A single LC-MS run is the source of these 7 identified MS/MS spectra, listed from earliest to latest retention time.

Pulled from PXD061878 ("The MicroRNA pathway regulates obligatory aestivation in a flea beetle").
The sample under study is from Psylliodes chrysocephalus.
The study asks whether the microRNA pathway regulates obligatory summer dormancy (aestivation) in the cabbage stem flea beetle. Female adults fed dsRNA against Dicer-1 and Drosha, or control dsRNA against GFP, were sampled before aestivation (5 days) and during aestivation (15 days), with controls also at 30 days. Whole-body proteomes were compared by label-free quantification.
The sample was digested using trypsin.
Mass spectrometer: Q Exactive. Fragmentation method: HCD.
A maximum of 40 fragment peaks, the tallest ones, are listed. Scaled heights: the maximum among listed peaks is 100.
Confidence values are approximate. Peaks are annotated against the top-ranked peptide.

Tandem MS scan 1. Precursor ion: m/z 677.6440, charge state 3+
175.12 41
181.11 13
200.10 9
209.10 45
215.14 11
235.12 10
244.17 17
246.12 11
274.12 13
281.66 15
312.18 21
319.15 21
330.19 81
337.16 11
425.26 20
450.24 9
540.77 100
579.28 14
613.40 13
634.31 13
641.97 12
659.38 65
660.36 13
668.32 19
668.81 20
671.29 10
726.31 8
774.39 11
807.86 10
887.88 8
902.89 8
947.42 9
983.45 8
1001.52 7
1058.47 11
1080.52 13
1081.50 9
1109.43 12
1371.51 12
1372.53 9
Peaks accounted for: y1 +R 175.12 | y2 +H 312.18 | y3 +L 425.26 | y4++ +H 281.66 | y5 +P 659.38 | y5++ 330.19 | y6 +D 774.39 | y12++ 668.81 | y13++ +N[Deamidated] 726.31 | b2 +HA 209.10 | b3 +Q 337.16 | b4 +I 450.24 | b5 +E 579.28 | b11 1109.43 | y16-NH3++ 902.89 | b3-H2O 319.15 | a2 181.11 | precursor-H2O+++ 671.29 | int(AQ) 200.10
Peptide: HAQIEN[Deamidated]GGGEDFDPHLHR isolated at M+1
Confidence in the match: 0.90
Modifications: deamidation on N6
Organism: Psylliodes chrysocephalus
Observed mass: 2029.910 Da (M+1 peak)

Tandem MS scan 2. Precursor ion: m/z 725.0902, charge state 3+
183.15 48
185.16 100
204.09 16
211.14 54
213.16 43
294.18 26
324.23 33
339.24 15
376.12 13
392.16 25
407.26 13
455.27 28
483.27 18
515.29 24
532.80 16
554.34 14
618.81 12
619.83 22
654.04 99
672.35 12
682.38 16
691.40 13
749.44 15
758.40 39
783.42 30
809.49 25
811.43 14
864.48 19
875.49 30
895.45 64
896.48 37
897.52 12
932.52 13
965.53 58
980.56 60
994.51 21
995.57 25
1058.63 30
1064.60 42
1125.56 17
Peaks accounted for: y2 +FK 294.18 | y3 +I 407.26 | y7 864.48 | y8 +T 965.53 | y8++ 483.27 | y9 +V 1064.60 | y9++ 532.80 | y14++ 811.43 | y15++ +K 875.49 | y17++ +PL 980.56 | y17+++ 654.04 | b2 +VL 213.16 | b9 995.57 | a2 185.16 | int(LPL) 324.23 | int(PLK) 339.24
Peptide: VLPLKDVETIVTDDKVIFK isolated at M+1
Confidence in the match: 0.99
Modifications: none
Organism: Psylliodes chrysocephalus
Observed mass: 2172.249 Da (M+1 peak)

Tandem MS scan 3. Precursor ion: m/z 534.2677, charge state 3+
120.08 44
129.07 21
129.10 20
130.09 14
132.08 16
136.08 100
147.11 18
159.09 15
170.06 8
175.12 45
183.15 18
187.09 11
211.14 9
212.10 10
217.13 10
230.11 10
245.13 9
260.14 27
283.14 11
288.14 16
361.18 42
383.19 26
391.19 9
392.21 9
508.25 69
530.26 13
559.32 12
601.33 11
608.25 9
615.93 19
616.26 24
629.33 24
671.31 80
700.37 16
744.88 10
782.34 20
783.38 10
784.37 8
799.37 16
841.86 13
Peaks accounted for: y1 +R 175.12 | y3 +AD 361.18 | y4 +F 508.25 | y5 +Y 671.31 | y6 +Q 799.37 | b2 +FP 245.13 | b5 +IGD 530.26 | b6 +V 629.33 | b7 +A 700.37 | y6-NH3 782.34 | y6-H2O++ 391.19 | a2 217.13 | a6 601.33 | int(PI-CO) 183.15 | int(PI) 211.14 | int(TQ-H2O) 212.10 | int(TQ) 230.11 | int(PIGD) 383.19 | F immonium 120.08 | Y immonium 136.08
Peptide: FPIGDVATQYFADR isolated at M+1
Confidence in the match: 0.99
Modifications: none
Organism: Psylliodes chrysocephalus
Observed mass: 1599.781 Da (M+1 peak)

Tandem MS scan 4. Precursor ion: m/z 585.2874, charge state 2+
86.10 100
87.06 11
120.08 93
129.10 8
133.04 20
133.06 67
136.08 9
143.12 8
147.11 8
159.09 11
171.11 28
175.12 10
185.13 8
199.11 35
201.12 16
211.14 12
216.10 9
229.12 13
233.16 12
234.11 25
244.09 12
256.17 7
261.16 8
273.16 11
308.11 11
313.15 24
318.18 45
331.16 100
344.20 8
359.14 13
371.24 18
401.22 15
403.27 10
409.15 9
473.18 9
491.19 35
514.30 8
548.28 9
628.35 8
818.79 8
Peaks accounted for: y1 +N 133.06 | y2 +T 234.11 | y3 +P 331.16 | y4 +C[Carbamidomethyl] 491.19 | b2 +LG 171.11 | b3 +F 318.18 | y2-H2O 216.10 | y3-H2O 313.15 | y4-H2O 473.18 | b5-H2O 514.30 | a2 143.12 | int(PT) 199.11 | int(FL-CO) 233.16 | int(FL) 261.16 | int(FC[Carbamidomethyl]) 308.11 | int(C[Carbamidomethyl]PT) 359.14 | int(TFC[Carbamidomethyl]) 409.15 | L/I immonium 86.10 | N immonium 87.06 | F immonium 120.08 | C(cam) immonium 133.04
Peptide: LGFLTFC[Carbamidomethyl]PTN
Confidence in the match: 0.99
Modifications: carbamidomethylation on C7
Precursor mass error: +1.3 ppm
Organism: Psylliodes chrysocephalus
Observed mass: 1168.560 Da

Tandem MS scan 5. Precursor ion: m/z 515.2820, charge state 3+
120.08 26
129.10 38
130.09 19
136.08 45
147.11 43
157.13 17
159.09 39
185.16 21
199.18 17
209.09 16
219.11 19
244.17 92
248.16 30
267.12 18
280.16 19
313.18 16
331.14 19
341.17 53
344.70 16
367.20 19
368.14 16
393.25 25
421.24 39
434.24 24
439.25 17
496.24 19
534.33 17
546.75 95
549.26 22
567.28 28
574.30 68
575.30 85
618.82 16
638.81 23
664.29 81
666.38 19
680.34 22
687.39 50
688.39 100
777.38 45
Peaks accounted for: y1 +K 147.11 | y2 +T 248.16 | y3 +W 434.24 | y4 +D 549.26 | y5 +D 664.29 | y6 +I 777.38 | b4 439.25 | b6 +IN 666.38 | y1-H2O 129.10 | y1-NH3 130.09 | b2-H2O 209.09 | b4-H2O 421.24 | b5-H2O 534.33 | W immonium 159.09
Peptide: EPVLINVIDDWTK isolated at M+2
Confidence in the match: 0.99
Modifications: none
Organism: Psylliodes chrysocephalus
Observed mass: 1542.824 Da (M+2 peak)

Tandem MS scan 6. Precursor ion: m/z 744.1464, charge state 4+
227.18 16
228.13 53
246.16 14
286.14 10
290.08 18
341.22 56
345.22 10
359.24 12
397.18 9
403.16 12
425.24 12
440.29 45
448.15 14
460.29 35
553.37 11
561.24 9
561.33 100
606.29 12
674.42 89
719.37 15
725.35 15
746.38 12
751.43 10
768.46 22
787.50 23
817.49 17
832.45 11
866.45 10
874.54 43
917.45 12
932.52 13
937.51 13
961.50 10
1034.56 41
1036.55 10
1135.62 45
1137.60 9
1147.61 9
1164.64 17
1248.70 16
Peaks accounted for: y2 +AR 246.16 | y3 +L 359.24 | y4 +T 460.29 | y5 +T 561.33 | y6 +I 674.42 | y7 +L 787.50 | y8 +S 874.54 | y9 +C[Carbamidomethyl] 1034.56 | y10 +T 1135.62 | y11 +L 1248.70 | b2 +NI 228.13 | b3 +L 341.22 | b4 +V 440.29 | b5 +L 553.37 | b7 +NT 768.46 | b12 1164.64 | b7-NH3 751.43 | b12-NH3 1147.61 | int(IL) 227.18 | int(C[Carbamidomethyl]E) 290.08 | int(PGGNA) 397.18 | int(C[Carbamidomethyl]EL) 403.16 | int(SAC[Carbamidomethyl]E) 448.15
Peptide: NILVLNTPGGNAISAC[Carbamidomethyl]ELTC[Carbamidomethyl]SLITTLAR isolated at M+1
Confidence in the match: 0.99
Modifications: carbamidomethylation on C16 and carbamidomethylation on C20
Organism: Psylliodes chrysocephalus
Observed mass: 2972.556 Da (M+1 peak)

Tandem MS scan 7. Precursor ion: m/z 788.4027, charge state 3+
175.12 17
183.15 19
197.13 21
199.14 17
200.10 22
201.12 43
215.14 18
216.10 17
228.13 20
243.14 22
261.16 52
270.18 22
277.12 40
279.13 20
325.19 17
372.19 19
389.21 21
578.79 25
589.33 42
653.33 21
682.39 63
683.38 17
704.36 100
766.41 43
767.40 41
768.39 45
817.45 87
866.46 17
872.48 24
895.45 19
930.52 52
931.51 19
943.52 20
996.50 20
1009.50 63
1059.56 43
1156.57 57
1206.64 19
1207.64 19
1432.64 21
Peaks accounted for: y2 +NK 261.16 | y3 +Q 389.21 | y5 +SL 589.33 | y6 +D 704.36 | y7 +L 817.45 | y8 +I 930.52 | y9 +E 1059.56 | y10 +F 1206.64 | b6 653.33 | b7 +I 766.41 | b8 +E 895.45 | b9 +N 1009.50 | b10 +F 1156.57 | b10++ 578.79 | y3-NH3 372.19 | y4-NH3++ 243.14 | a2 201.12 | int(FE) 277.12 | y10 iso1 1207.64
Peptide: DIHTSVIENFFEILDSLQNK isolated at M+1
Confidence in the match: 0.99
Modifications: none
Organism: Psylliodes chrysocephalus
Observed mass: 2362.186 Da (M+1 peak)